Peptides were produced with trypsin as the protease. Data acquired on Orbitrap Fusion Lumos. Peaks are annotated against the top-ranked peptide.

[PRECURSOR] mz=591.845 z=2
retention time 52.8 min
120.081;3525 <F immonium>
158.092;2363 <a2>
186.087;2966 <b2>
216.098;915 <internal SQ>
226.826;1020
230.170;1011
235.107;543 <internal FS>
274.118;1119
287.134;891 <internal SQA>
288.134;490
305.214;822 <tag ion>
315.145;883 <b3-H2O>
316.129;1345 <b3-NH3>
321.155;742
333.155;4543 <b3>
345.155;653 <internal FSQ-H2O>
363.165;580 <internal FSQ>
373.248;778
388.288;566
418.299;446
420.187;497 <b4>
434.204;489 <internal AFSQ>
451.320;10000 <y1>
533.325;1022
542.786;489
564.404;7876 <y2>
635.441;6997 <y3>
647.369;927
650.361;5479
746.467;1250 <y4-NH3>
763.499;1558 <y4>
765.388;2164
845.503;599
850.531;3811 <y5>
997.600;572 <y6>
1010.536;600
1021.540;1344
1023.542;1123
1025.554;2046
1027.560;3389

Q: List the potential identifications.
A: NAFSQALK[+304.2071], probability 99%

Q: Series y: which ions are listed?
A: y1, y2, y3, y4, y5 and y6.